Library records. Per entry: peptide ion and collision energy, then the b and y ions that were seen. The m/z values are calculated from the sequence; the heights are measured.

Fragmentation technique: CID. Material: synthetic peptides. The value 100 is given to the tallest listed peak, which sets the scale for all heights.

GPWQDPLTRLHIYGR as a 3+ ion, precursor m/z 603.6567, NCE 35
mz:1164.616 ab:1 b10
mz:1128.664 ab:1 y9
mz:1051.532 ab:1 b9
mz:1015.580 ab:1 y8
mz:914.532 ab:1 y7
mz:895.431 ab:1 b8
mz:876.471 ab:1 y14^2
mz:827.944 ab:49 y13^2
mz:817.926 ab:1 b14^2
mz:794.383 ab:1 b7
mz:789.415 ab:1 b13^2
mz:758.431 ab:2 y6
mz:734.905 ab:51 y12^2
mz:707.883 ab:10 b12^2
mz:681.299 ab:1 b6
mz:670.875 ab:42 y11^2
mz:651.341 ab:15 b11^2
mz:645.347 ab:6 y5
mz:613.362 ab:100 y10^2
mz:584.246 ab:26 b5
mz:564.835 ab:2 y9^2
mz:526.270 ab:2 b9^2
mz:508.293 ab:12 y8^2
mz:508.288 ab:12 y4
mz:469.219 ab:5 b4
mz:457.770 ab:4 y7^2
mz:395.204 ab:5 y3
mz:379.719 ab:1 y6^2
mz:341.161 ab:7 b3
mz:323.177 ab:3 y5^2
mz:232.140 ab:1 y2
mz:175.119 ab:1 y1

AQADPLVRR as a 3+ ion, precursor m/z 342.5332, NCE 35
mz:826.489 ab:1 y7
mz:640.425 ab:1 y5
mz:596.304 ab:1 b6
mz:483.220 ab:1 b5
mz:477.778 ab:3 y8^2
mz:430.288 ab:1 y3
mz:426.240 ab:1 b8^2
mz:413.748 ab:100 y7^2
mz:386.167 ab:6 b4
mz:378.230 ab:4 y6^2
mz:331.220 ab:16 y2
mz:320.716 ab:44 y5^2
mz:272.190 ab:1 y4^2
mz:271.140 ab:1 b3
mz:215.648 ab:1 y3^2
mz:200.103 ab:15 b2
mz:175.119 ab:1 y1
mz:166.114 ab:2 y2^2

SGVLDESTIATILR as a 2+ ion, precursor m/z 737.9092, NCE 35
mz:1330.758 ab:1 y12
mz:1300.699 ab:6 b13
mz:1231.689 ab:20 y11
mz:1187.615 ab:3 b12
mz:1118.605 ab:57 y10
mz:1074.531 ab:10 b11
mz:1003.578 ab:33 y9
mz:973.484 ab:26 b10
mz:902.447 ab:22 b9
mz:874.536 ab:56 y8
mz:789.362 ab:13 b8
mz:787.504 ab:29 y7
mz:694.393 ab:5 y13^2
mz:688.315 ab:14 b7
mz:686.456 ab:37 y6
mz:665.882 ab:10 y12^2
mz:616.348 ab:28 y11^2
mz:601.283 ab:18 b6
mz:573.372 ab:100 y5
mz:502.335 ab:69 y4
mz:502.293 ab:69 y9^2
mz:472.240 ab:13 b5
mz:401.287 ab:24 y3
mz:394.255 ab:1 y7^2
mz:357.213 ab:9 b4
mz:288.203 ab:16 y2
mz:244.129 ab:12 b3

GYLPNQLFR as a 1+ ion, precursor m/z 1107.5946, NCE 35
mz:1050.573 ab:9 y8
mz:933.483 ab:15 b8
mz:887.510 ab:29 y7
mz:786.414 ab:24 b7
mz:774.426 ab:100 y6
mz:677.373 ab:6 y5
mz:673.330 ab:16 b6
mz:563.330 ab:28 y4
mz:545.272 ab:10 b5
mz:435.271 ab:26 y3
mz:431.229 ab:1 b4
mz:334.176 ab:2 b3
mz:322.187 ab:10 y2

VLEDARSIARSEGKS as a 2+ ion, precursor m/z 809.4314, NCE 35
mz:1405.703 ab:1 y13
mz:1384.718 ab:1 b13
mz:1327.696 ab:1 b12
mz:1276.660 ab:1 y12
mz:1198.654 ab:1 b11
mz:1161.633 ab:1 y11
mz:1111.622 ab:1 b10
mz:1090.596 ab:1 y10
mz:955.521 ab:2 b9
mz:934.495 ab:4 y9
mz:884.484 ab:1 b8
mz:847.463 ab:1 y8
mz:771.400 ab:1 b7
mz:759.897 ab:1 y14^2
mz:756.910 ab:100 b14^2
mz:734.379 ab:2 y7
mz:703.355 ab:1 y13^2
mz:692.863 ab:3 b13^2
mz:684.367 ab:3 b6
mz:664.352 ab:15 b12^2
mz:663.342 ab:2 y6
mz:638.834 ab:7 y12^2
mz:599.831 ab:2 b11^2
mz:581.320 ab:29 y11^2
mz:556.315 ab:2 b10^2
mz:545.802 ab:1 y10^2
mz:528.266 ab:1 b5
mz:507.241 ab:1 y5
mz:478.264 ab:1 b9^2
mz:467.751 ab:1 y9^2
mz:457.229 ab:1 b4
mz:424.235 ab:1 y8^2
mz:420.209 ab:1 y4
mz:386.203 ab:1 b7^2
mz:342.202 ab:1 b3
mz:291.166 ab:1 y3
mz:234.145 ab:1 y2

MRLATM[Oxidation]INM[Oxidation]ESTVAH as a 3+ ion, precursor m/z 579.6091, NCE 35
mz:1223.558 ab:1 b10
mz:1164.502 ab:1 y10
mz:1094.516 ab:2 b9
mz:1017.467 ab:10 y9
mz:947.480 ab:15 b8
mz:904.383 ab:48 y8
mz:833.437 ab:53 b7
mz:803.390 ab:6 y14^2
mz:791.375 ab:58 b14^2
mz:790.340 ab:60 y7
mz:755.857 ab:7 b13^2
mz:725.339 ab:15 y13^2
mz:720.353 ab:75 b6
mz:706.323 ab:12 b12^2
mz:668.797 ab:6 y12^2
mz:655.799 ab:14 b11^2
mz:643.305 ab:70 y6
mz:633.279 ab:29 y11^2
mz:612.283 ab:51 b10^2
mz:573.318 ab:14 b5
mz:547.761 ab:100 b9^2
mz:514.262 ab:93 y5
mz:509.237 ab:39 y9^2
mz:474.244 ab:46 b8^2
mz:472.270 ab:26 b4
mz:452.695 ab:64 y8^2
mz:427.230 ab:28 y4
mz:417.222 ab:26 b7^2
mz:401.233 ab:4 b3
mz:395.674 ab:25 y7^2
mz:360.680 ab:24 b6^2
mz:326.182 ab:9 y3
mz:288.149 ab:9 b2
mz:287.163 ab:1 b5^2
mz:227.114 ab:12 y2
mz:214.119 ab:1 y4^2
mz:201.120 ab:1 b3^2

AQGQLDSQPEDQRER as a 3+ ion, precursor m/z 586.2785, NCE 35
mz:1169.507 ab:1 b11
mz:1144.534 ab:1 y9
mz:1057.502 ab:1 y8
mz:1054.480 ab:1 b10
mz:929.444 ab:1 y7
mz:925.437 ab:1 b9
mz:832.391 ab:1 y6
mz:828.385 ab:1 b8
mz:791.858 ab:1 b14^2
mz:779.366 ab:100 y13^2
mz:750.856 ab:12 y12^2
mz:727.337 ab:1 b13^2
mz:703.348 ab:1 y5
mz:700.326 ab:1 b7
mz:686.826 ab:19 y11^2
mz:630.284 ab:13 y10^2
mz:613.294 ab:1 b6
mz:588.321 ab:1 y4
mz:572.771 ab:12 y9^2
mz:529.255 ab:2 y8^2
mz:498.267 ab:2 b5
mz:465.225 ab:6 y7^2
mz:460.263 ab:1 y3
mz:416.699 ab:1 y6^2
mz:385.183 ab:2 b4
mz:352.178 ab:1 y5^2
mz:304.162 ab:1 y2
mz:294.664 ab:2 y4^2
mz:257.124 ab:1 b3
mz:230.635 ab:1 y3^2
mz:200.103 ab:7 b2
mz:175.119 ab:1 y1

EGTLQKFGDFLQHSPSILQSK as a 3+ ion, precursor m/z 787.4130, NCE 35
mz:1588.775 ab:1 b14
mz:1556.807 ab:1 y14
mz:1501.743 ab:1 b13
mz:1384.758 ab:1 y12
mz:1364.684 ab:12 b12
mz:1237.690 ab:5 y11
mz:1236.626 ab:8 b11
mz:1124.606 ab:8 y10
mz:1123.542 ab:7 b10
mz:1107.563 ab:20 b20^2
mz:1087.584 ab:6 y19^2
mz:1064.047 ab:18 b19^2
mz:1037.060 ab:5 y18^2
mz:1000.018 ab:12 b18^2
mz:996.547 ab:38 y9
mz:980.518 ab:12 y17^2
mz:976.473 ab:34 b9
mz:943.476 ab:7 b17^2
mz:916.489 ab:39 y16^2
mz:886.934 ab:6 b16^2
mz:861.446 ab:10 b8
mz:859.488 ab:61 y8
mz:852.441 ab:41 y15^2
mz:843.418 ab:17 b15^2
mz:804.425 ab:4 b7
mz:794.891 ab:2 b14^2
mz:778.907 ab:27 y14^2
mz:772.456 ab:100 y7
mz:751.375 ab:27 b13^2
mz:750.396 ab:7 y13^2
mz:692.883 ab:93 y12^2
mz:682.846 ab:5 b12^2
mz:675.404 ab:10 y6
mz:657.357 ab:6 b6
mz:619.349 ab:9 y11^2
mz:588.372 ab:3 y5
mz:562.807 ab:4 y10^2
mz:562.275 ab:4 b10^2
mz:529.262 ab:9 b5
mz:498.777 ab:22 y9^2
mz:475.287 ab:12 y4
mz:431.227 ab:3 b8^2
mz:430.248 ab:1 y8^2
mz:401.203 ab:2 b4
mz:362.203 ab:3 y3
mz:338.205 ab:2 y6^2
mz:329.182 ab:1 b6^2
mz:288.119 ab:3 b3
mz:234.145 ab:2 y2

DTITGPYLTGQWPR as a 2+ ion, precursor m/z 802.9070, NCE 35
mz:1430.695 ab:2 b13
mz:1388.732 ab:1 y12
mz:1333.642 ab:25 b12
mz:1275.648 ab:35 y11
mz:1174.600 ab:85 y10
mz:1147.563 ab:19 b11
mz:1117.579 ab:85 y9
mz:1020.526 ab:6 y8
mz:1019.504 ab:4 b10
mz:962.483 ab:20 b9
mz:861.435 ab:23 b8
mz:857.463 ab:26 y7
mz:748.351 ab:10 b7
mz:745.394 ab:31 y13^2
mz:744.379 ab:79 y6
mz:694.870 ab:42 y12^2
mz:643.331 ab:57 y5
mz:638.328 ab:100 y11^2
mz:587.804 ab:16 y10^2
mz:586.310 ab:9 y4
mz:585.288 ab:1 b6
mz:559.293 ab:21 y9^2
mz:488.235 ab:7 b5
mz:458.251 ab:30 y3
mz:431.214 ab:20 b4
mz:429.235 ab:1 y7^2
mz:330.166 ab:4 b3
mz:272.172 ab:20 y2

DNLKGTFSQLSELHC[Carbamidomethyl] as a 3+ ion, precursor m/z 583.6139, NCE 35
mz:1191.600 ab:1 b11
mz:1120.509 ab:1 y9
mz:1104.568 ab:1 b10
mz:991.484 ab:24 b9
mz:973.441 ab:2 y8
mz:886.409 ab:2 y7
mz:863.426 ab:6 b8
mz:817.404 ab:1 y14^2
mz:785.897 ab:39 b14^2
mz:776.394 ab:14 b7
mz:760.382 ab:11 y13^2
mz:758.350 ab:36 y6
mz:717.367 ab:13 b13^2
mz:703.840 ab:6 y12^2
mz:660.825 ab:17 b12^2
mz:645.266 ab:100 y5
mz:639.793 ab:3 y11^2
mz:629.325 ab:3 b6
mz:611.282 ab:1 y10^2
mz:596.304 ab:13 b11^2
mz:560.758 ab:6 y9^2
mz:558.234 ab:26 y4
mz:552.788 ab:55 b10^2
mz:528.278 ab:3 b5
mz:496.246 ab:28 b9^2
mz:487.224 ab:33 y8^2
mz:471.256 ab:6 b4
mz:443.708 ab:5 y7^2
mz:432.217 ab:7 b8^2
mz:429.191 ab:23 y3
mz:388.701 ab:1 b7^2
mz:379.679 ab:12 y6^2
mz:343.161 ab:4 b3
mz:323.137 ab:2 y5^2
mz:316.107 ab:7 y2
mz:315.166 ab:1 b6^2
mz:236.132 ab:1 b4^2
mz:230.077 ab:5 b2
mz:215.099 ab:1 y3^2
mz:179.048 ab:3 y1

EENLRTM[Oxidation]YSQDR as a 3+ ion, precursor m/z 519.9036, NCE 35
mz:916.383 ab:4 y7
mz:890.404 ab:1 b7
mz:815.335 ab:3 y6
mz:743.368 ab:1 b6
mz:714.830 ab:1 y11^2
mz:692.296 ab:1 b11^2
mz:668.300 ab:18 y5
mz:650.309 ab:15 y10^2
mz:642.321 ab:1 b5
mz:634.782 ab:1 b10^2
mz:593.288 ab:9 y9^2
mz:570.753 ab:1 b9^2
mz:536.746 ab:100 y8^2
mz:505.237 ab:12 y4
mz:458.695 ab:20 y7^2
mz:445.705 ab:1 b7^2
mz:418.204 ab:5 y3
mz:408.171 ab:3 y6^2
mz:373.135 ab:1 b3
mz:372.188 ab:1 b6^2
mz:334.654 ab:4 y5^2
mz:321.664 ab:1 b5^2
mz:290.146 ab:1 y2
mz:259.092 ab:1 b2
mz:253.122 ab:1 y4^2
mz:209.606 ab:1 y3^2
mz:175.119 ab:1 y1